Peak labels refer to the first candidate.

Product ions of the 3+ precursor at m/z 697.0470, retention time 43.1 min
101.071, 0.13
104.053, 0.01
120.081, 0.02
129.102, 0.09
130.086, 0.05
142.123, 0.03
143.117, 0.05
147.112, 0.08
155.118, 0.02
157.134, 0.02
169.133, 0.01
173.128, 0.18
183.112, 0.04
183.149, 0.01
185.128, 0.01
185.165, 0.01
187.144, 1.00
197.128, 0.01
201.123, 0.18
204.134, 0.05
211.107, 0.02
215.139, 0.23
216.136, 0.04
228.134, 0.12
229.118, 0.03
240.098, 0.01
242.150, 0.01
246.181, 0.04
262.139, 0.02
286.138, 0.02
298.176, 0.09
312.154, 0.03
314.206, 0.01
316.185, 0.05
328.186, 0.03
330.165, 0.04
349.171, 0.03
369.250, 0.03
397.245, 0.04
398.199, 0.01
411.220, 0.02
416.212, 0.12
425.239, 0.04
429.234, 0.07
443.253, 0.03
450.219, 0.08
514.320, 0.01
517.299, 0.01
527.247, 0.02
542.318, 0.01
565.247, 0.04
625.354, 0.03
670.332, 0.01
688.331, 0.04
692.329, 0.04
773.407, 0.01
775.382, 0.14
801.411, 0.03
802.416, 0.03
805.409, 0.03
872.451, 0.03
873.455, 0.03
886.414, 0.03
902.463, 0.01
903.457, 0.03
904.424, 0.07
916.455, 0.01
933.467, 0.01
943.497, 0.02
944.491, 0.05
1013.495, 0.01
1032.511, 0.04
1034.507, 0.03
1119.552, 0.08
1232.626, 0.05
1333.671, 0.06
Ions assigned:
147.112: y1 +K
262.139: y2 +D
349.171: y3 +S
450.219: y4 +T
565.247: y5 +D
775.382: y7 +PL
904.424: y8 +E
1032.511: y9 +K
1119.552: y10 +S
1232.626: y11 +L
1333.671: y12 +T
215.139: b2 +TL
316.185: b3 +T
129.102: y1-H2O
130.086: y1-NH3
886.414: y8-H2O
197.128: b2-H2O
298.176: b3-H2O
397.245: b4-H2O
625.354: b6-H2O
187.144: a2
173.128: internal TV-CO
183.112: internal TV-H2O
201.123: internal TV
216.136: internal SK
229.118: internal ID
312.154: internal DIT-H2O
314.206: internal LTV
328.186: internal VID
330.165: internal DIT
429.234: internal TVID
Top hit: TLTVIDITLSKEPLDTSDK
Est. probability: 0.99
PTMs: none
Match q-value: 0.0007

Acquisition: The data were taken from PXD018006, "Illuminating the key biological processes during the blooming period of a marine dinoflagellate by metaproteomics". The sample is from Prorocentrum donghaiense. Digest: trypsin. The instrument in this experiment was Q Exactive HF; ions were fragmented by HCD.